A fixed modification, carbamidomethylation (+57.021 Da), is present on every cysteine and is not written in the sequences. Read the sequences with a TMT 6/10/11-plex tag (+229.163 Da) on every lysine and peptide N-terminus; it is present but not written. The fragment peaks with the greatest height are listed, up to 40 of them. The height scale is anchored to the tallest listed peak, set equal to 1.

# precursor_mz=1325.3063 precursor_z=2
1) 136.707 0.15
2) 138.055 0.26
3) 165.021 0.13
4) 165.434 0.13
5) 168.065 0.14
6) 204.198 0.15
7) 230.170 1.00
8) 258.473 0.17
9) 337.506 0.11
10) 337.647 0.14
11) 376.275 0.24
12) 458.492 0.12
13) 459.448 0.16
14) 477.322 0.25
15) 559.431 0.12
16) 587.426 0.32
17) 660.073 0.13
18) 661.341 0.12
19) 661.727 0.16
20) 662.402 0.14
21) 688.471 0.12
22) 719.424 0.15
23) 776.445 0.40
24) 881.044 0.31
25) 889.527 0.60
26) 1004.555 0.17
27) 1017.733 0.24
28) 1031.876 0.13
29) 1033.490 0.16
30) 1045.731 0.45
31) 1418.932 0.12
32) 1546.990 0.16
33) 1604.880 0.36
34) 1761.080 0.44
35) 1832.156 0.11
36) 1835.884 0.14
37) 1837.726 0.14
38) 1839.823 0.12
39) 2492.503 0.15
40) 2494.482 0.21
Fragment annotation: 230.170 [cleaved tag], 889.527 [y7], 1045.731 [b3], 1761.080 [b9], 776.445 [y6], 1604.880 [y13], 587.426 [b1], 881.044 [b9^2+], 477.322 [y2], 1017.733 [a3], 376.275 [y1], 1004.555 [y8], 1546.990 [b7], 719.424 [y5], 662.402 [y4], 559.431 [a1], 688.471 [b2], 1418.932 [b6]
Ranking: {"KTKPYIQVDIGGGQTK": 0.99}
Modifications: only the fixed ones
Elemental formula: C109[13C]16H209N25[15N]4O32
Share of listed intensity explained: 64%
Bonds covered: 12 of 15
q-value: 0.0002
Measured neutral mass: 2648.598 Da
Order taken from the database: P4-I6, G13-Q14

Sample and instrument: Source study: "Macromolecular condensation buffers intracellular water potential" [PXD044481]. Source organism: Mus musculus. The sample: material: primary lung fibroblasts; tmt channels: control, hypoosmotic, hyperosmotic, low temperature, high temperature (duplicates) mixed in one run. Proteins were subjected to digestion with trypsin. These are HCD spectra acquired on Q Exactive.